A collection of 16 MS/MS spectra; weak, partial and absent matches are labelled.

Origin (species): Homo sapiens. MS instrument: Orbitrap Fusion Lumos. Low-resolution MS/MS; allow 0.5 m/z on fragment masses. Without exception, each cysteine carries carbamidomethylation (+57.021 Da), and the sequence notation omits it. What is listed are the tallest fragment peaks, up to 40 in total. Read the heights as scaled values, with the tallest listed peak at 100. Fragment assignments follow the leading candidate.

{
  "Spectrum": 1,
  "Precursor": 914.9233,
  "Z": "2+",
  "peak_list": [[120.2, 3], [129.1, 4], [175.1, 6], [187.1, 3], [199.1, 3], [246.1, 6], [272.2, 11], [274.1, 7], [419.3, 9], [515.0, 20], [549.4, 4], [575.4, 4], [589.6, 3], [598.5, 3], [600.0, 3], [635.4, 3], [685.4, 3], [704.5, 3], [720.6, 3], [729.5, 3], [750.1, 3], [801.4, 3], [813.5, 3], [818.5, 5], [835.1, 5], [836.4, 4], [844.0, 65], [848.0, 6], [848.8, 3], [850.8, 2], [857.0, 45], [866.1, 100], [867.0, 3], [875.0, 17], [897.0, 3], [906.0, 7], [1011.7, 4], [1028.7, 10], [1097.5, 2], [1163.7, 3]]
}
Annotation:
m/z 175.1: y1+
m/z 419.3: y3+
m/z 575.4: y4+
m/z 704.5: y5+
m/z 818.5: y7+
m/z 1028.7: y9+
m/z 515.0: y9++
m/z 598.5: y10++
m/z 274.1: b2+
m/z 801.4: b7+
m/z 549.4: y10-H3PO4++
m/z 600.0: y11-H3PO4++
m/z 635.4: y12-H3PO4++
m/z 729.5: y14-H3PO4++
m/z 246.1: a2+
m/z 866.1: precursor-H3PO4++
m/z 906.0: precursor-H2O++
m/z 120.2: imm F
Peptide matches:
- SWSTATS(ph)PLGGERPFR (confidence 0.98)

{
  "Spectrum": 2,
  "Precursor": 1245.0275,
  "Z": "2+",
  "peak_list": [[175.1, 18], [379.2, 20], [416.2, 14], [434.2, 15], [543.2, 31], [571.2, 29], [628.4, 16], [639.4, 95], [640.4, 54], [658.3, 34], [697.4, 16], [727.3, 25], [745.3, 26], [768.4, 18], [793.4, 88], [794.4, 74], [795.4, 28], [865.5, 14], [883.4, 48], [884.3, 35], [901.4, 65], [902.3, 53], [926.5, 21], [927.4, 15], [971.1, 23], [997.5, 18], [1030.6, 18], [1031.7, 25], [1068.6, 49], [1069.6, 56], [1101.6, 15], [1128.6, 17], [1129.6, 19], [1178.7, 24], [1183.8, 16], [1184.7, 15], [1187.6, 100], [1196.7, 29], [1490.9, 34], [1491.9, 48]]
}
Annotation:
m/z 175.1: y1+
m/z 379.2: y3+
m/z 639.4: y5+
m/z 768.4: y6+
m/z 926.5: y8+
m/z 997.5: y9+
m/z 1068.6: y10+
m/z 697.4: y13++
m/z 1490.9: y14+
m/z 434.2: b4+
m/z 571.2: b5+
m/z 658.3: b6+
m/z 745.3: b7+
m/z 416.2: b4-H2O+
m/z 727.3: b7-H2O+
m/z 901.4: b9-H3PO4+
m/z 543.2: a5+
m/z 927.4: y8+ iso1
Peptide matches:
- TATCHSSS(ph)SPPIDAASAEPYGFR (confidence 0.65)
- TATCHSSSS(ph)PPIDAASAEPYGFR (confidence 0.20)
- TATCHSS(ph)SSPPIDAASAEPYGFR (confidence 0.10)

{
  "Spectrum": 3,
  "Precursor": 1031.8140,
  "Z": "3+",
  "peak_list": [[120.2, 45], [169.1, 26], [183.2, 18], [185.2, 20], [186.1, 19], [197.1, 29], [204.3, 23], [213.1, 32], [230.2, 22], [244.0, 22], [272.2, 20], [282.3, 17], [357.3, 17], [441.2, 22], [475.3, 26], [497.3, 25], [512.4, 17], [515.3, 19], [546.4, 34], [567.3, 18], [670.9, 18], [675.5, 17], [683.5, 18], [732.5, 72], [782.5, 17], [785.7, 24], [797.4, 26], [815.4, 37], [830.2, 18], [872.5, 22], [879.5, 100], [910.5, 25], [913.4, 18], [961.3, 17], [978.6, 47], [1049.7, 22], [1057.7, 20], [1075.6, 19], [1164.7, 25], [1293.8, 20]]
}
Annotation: nothing assigned
Peptide matches: none found

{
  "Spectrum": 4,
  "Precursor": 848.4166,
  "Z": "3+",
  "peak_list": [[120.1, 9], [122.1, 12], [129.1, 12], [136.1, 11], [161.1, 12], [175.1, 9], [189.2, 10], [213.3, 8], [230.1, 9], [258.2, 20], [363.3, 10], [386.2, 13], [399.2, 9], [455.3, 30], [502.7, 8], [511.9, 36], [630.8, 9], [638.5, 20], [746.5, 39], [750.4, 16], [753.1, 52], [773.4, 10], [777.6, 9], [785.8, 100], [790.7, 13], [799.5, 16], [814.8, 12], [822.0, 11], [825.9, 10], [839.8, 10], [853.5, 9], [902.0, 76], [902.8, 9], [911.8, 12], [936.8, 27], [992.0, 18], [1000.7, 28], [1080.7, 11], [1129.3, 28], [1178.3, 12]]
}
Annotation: nothing assigned
Peptide matches: not identified

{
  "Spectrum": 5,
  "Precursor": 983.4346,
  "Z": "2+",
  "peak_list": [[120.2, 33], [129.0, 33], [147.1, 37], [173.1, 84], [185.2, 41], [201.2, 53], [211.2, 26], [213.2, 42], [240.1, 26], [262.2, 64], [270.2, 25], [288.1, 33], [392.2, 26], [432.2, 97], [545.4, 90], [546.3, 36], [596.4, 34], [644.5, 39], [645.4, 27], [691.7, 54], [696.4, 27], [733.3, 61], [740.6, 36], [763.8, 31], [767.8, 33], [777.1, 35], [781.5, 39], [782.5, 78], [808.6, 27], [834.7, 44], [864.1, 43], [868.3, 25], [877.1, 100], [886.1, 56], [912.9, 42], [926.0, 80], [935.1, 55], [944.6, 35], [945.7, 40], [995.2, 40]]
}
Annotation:
m/z 147.1: y1+
m/z 262.2: y2+
m/z 432.2: y4+
m/z 545.4: y5+
m/z 644.5: y6+
m/z 781.5: y7+
m/z 944.6: y8+
m/z 201.2: b2+
m/z 288.1: b3+
m/z 740.6: y13-H3PO4++
m/z 270.2: b3-H2O+
m/z 173.1: a2+
m/z 546.3: y5+ iso1
Peptide matches:
- SLSTS(ph)GES(ph)LYHVLGLDK (confidence 0.45)
- SLST(ph)SGES(ph)LYHVLGLDK (confidence 0.15)
- SLST(ph)S(ph)GESLYHVLGLDK (confidence 0.15)
- SLS(ph)TSGES(ph)LYHVLGLDK (confidence 0.10)

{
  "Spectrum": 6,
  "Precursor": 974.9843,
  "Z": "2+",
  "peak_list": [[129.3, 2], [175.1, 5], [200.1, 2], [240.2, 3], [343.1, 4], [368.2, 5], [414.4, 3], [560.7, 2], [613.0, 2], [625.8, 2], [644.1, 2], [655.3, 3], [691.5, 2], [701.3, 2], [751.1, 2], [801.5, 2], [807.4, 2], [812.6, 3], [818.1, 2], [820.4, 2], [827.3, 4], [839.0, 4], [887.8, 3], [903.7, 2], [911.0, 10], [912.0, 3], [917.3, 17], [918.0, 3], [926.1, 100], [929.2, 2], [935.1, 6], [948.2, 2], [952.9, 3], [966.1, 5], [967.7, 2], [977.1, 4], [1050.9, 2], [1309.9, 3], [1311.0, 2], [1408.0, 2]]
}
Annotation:
m/z 801.5: y7+
m/z 343.1: b4+
m/z 414.4: b5+
m/z 967.7: y9-H2O+
m/z 1309.9: y13-H3PO4+
m/z 655.3: y13-H3PO4++
m/z 926.1: precursor-H3PO4++
m/z 966.1: precursor-H2O++
m/z 1311.0: y13-H3PO4+ iso1
Peptide matches:
- SSPAAKPGST(ph)PSRPSSAKR (confidence 0.30)
- SSPAAKPGSTPS(ph)RPSSAKR (confidence 0.25)
- SSPAAKPGS(ph)TPSRPSSAKR (confidence 0.15)
- SSPAAKPGSTPSRPSS(ph)AKR (confidence 0.10)

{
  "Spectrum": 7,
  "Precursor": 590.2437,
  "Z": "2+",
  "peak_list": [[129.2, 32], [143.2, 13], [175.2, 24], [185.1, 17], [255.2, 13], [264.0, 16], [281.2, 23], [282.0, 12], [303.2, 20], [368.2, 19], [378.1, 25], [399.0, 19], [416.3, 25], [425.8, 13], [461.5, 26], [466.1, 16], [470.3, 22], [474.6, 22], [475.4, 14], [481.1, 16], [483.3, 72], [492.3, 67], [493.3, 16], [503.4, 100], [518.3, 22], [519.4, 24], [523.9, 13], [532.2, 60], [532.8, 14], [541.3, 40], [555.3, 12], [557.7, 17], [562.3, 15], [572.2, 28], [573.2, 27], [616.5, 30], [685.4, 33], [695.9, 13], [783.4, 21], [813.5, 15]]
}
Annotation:
m/z 175.2: y1+
m/z 303.2: y2+
m/z 416.3: y3+
m/z 503.4: y4+
m/z 616.5: y5+
m/z 783.4: y6+
m/z 685.4: y6-H3PO4+
m/z 813.5: y7-H3PO4+
m/z 541.3: precursor-H3PO4++
Peptide matches:
- S(ph)TQS(ph)LSLQR (confidence 0.75)
- ST(ph)QS(ph)LSLQR (confidence 0.25)

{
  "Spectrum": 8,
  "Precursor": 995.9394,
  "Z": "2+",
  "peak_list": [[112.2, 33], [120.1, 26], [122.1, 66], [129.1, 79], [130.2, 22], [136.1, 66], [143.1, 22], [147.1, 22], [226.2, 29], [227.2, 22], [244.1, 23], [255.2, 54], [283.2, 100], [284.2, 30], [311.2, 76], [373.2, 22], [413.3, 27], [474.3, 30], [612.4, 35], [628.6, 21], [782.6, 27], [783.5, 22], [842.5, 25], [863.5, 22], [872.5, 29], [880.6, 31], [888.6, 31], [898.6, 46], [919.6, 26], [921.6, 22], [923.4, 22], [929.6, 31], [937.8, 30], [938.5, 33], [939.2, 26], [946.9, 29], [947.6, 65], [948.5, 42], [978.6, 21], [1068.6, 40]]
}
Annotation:
m/z 255.2: y2+
m/z 413.3: y4+
m/z 612.4: y6+
m/z 947.6: y9+
m/z 311.2: b2+
m/z 474.3: b3+
m/z 888.6: b17-H3PO4++
m/z 283.2: a2+
m/z 946.9: precursor-H3PO4++
m/z 136.1: imm Y
m/z 948.5: y9+ iso1
Peptide matches:
- FYYTAGSSS(ph)PTHAKSAHV (confidence 0.65)
- FYYTAGS(ph)SSPTHAKSAHV (confidence 0.10)
- FYYTAGSS(ph)SPTHAKSAHV (confidence 0.05)
- FYYT(ph)AGSSSPTHAKSAHV (confidence 0.05)

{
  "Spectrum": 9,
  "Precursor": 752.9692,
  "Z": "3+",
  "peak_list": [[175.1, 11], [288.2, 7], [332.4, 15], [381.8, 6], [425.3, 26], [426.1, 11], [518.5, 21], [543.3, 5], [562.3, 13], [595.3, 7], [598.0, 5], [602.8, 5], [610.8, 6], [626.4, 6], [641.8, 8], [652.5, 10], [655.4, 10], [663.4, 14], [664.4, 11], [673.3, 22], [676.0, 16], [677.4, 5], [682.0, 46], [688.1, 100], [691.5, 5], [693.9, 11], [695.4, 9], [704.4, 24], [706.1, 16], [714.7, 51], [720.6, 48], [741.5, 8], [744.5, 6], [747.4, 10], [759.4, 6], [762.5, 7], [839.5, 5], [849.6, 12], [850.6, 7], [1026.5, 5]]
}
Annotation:
m/z 175.1: y1+
m/z 288.2: y2+
m/z 425.3: y3+
m/z 562.3: y4+
m/z 663.4: y5+
m/z 332.4: y5++
m/z 762.5: y6+
m/z 381.8: y6++
m/z 849.6: y7+
m/z 518.5: y9++
m/z 543.3: b4+
m/z 759.4: b6+
m/z 744.5: y6-H2O+
m/z 626.4: b5-H2O+
m/z 602.8: b9-H2O++
m/z 839.5: b14-H2O++
m/z 720.6: precursor-H3PO4+++
m/z 850.6: y7+ iso1
Peptide matches:
- REEQTDT(ph)S(ph)DGESVTHHIR (confidence 0.50)
- REEQT(ph)DTS(ph)DGESVTHHIR (confidence 0.30)
- REEQT(ph)DT(ph)SDGESVTHHIR (confidence 0.15)

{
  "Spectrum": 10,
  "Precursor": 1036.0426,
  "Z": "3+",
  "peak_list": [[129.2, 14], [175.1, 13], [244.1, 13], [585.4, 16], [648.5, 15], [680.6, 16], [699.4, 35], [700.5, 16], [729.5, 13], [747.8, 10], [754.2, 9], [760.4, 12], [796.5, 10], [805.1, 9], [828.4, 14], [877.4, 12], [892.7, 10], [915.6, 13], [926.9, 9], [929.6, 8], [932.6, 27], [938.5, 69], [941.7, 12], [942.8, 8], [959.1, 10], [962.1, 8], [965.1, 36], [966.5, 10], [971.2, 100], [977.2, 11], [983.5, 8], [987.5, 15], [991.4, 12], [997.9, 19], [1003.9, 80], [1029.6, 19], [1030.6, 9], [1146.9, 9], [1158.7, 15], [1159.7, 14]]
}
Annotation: nothing assigned
Peptide matches: none found

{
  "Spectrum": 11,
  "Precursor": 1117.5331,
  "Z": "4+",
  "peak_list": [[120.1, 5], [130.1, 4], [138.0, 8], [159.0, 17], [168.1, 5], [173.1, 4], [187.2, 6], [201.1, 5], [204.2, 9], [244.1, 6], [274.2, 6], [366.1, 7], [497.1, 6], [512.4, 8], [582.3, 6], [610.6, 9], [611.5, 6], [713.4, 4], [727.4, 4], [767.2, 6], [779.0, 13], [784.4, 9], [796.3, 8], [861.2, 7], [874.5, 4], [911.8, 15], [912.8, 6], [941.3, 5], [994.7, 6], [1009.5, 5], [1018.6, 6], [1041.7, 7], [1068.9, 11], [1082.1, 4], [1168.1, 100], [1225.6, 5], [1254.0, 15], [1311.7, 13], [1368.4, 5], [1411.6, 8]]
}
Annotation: nothing assigned
Peptide matches: none found

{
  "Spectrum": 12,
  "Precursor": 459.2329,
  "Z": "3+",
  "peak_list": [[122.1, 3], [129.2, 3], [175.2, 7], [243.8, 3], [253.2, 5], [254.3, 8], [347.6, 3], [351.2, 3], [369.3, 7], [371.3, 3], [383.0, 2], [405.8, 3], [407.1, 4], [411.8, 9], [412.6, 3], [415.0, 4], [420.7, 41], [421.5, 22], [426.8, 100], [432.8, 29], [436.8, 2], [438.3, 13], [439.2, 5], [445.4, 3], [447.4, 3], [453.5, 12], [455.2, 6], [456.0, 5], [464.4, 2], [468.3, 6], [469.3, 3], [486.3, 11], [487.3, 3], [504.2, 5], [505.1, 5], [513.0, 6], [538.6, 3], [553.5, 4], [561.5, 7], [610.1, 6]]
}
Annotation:
m/z 175.2: y1+
m/z 486.3: y4+
m/z 420.7: y7++
m/z 254.3: b2+
m/z 369.3: b3+
m/z 371.3: y3-H2O+
m/z 411.8: y7-H2O++
m/z 513.0: y9-H3PO4++
m/z 438.3: b4-H3PO4+
m/z 445.4: b8-H3PO4++
m/z 129.2: a1+
m/z 426.8: precursor-H3PO4+++
m/z 453.5: precursor-H2O+++
m/z 439.2: b4-H3PO4+ iso1
m/z 487.3: y4+ iso1
Peptide matches:
- RPDS(ph)PTRPTLR (confidence 0.95)

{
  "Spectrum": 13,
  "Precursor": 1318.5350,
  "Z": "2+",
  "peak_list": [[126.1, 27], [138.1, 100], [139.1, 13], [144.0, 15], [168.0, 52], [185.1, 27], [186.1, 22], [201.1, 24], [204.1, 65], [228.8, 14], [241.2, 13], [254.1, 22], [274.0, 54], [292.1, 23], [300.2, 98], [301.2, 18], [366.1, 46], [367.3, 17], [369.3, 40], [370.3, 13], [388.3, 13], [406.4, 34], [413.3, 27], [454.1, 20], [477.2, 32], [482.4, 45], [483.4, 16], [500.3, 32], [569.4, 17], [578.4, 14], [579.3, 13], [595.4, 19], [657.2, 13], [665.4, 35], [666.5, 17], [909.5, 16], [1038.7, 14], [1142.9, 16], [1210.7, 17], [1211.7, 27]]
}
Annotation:
m/z 406.4: y4+
m/z 477.2: y5+
m/z 578.4: y6+
m/z 665.4: y7+
m/z 909.5: y9+
m/z 1038.7: y10+
m/z 1210.7: y12+
m/z 185.1: b2+
m/z 300.2: b3+
m/z 413.3: b4+
m/z 500.3: b5+
m/z 388.3: y4-H2O+
m/z 482.4: b5-H2O+
m/z 595.4: b6-H2O+
m/z 483.4: b5-H2O+ iso1
m/z 666.5: y7+ iso1
Peptide matches:
- ALDISLS(ph)SGEEDEGDEEDSTAGTTK (confidence 0.45)
- ALDISLSS(ph)GEEDEGDEEDSTAGTTK (confidence 0.40)

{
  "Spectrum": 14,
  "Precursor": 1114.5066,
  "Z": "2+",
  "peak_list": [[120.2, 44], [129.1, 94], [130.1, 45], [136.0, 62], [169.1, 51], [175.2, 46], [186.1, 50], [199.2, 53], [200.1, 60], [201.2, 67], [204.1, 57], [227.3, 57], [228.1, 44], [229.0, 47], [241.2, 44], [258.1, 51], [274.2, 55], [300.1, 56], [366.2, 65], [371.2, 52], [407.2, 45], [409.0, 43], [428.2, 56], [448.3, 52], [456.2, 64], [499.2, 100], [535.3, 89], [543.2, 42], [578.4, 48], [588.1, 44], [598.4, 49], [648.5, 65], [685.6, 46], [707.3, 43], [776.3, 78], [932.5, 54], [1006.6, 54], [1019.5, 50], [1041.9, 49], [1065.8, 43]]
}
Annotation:
m/z 175.2: y1+
m/z 448.3: y4+
m/z 535.3: y5+
m/z 648.5: y6+
m/z 776.3: y7+
m/z 932.5: y9+
m/z 1019.5: y10+
m/z 229.0: b2+
m/z 300.1: b3+
m/z 428.2: b4+
m/z 499.2: b5+
m/z 598.4: b6+
m/z 201.2: a2+
m/z 1065.8: precursor-H3PO4++
Peptide matches:
- DLAQAVLS(ph)DSESGVQLSGSER (confidence 0.70)
- DLAQAVLSDS(ph)ESGVQLSGSER (confidence 0.25)

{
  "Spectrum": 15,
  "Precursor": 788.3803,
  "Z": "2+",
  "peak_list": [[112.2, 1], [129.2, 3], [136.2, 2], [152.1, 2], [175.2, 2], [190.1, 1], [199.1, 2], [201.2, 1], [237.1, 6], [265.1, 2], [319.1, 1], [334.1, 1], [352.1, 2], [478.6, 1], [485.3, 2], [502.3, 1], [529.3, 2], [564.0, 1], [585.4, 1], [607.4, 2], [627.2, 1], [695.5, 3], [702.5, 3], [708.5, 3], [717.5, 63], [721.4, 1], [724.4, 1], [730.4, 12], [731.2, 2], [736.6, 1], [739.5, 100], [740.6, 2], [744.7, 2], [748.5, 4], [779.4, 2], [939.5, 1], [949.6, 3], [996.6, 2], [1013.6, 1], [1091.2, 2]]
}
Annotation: nothing assigned
Peptide matches: unidentified

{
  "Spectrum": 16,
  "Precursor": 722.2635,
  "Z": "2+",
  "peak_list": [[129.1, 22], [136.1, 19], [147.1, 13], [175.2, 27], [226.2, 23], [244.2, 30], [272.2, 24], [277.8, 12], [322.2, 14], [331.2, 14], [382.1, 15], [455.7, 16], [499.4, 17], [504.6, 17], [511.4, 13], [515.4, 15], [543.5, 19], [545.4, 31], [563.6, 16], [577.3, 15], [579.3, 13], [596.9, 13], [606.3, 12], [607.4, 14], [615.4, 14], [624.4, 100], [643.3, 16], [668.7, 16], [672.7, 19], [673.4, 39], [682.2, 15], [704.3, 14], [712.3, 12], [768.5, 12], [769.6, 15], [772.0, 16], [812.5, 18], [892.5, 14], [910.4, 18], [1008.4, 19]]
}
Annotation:
m/z 322.2: y2+
m/z 643.3: y5+
m/z 1008.4: y8+
m/z 545.4: y5-H3PO4+
m/z 712.3: y6-H3PO4+
m/z 910.4: y8-H3PO4+
m/z 499.4: y9-H3PO4++
m/z 244.2: b3-H2O+
m/z 331.2: b4-H2O+
m/z 515.4: b6-H2O+
m/z 147.1: a2+
m/z 175.2: y1+ or b2+
m/z 673.4: precursor-H3PO4++
Peptide matches:
- SSSSSPTS(ph)PGS(ph)FR (confidence 0.95)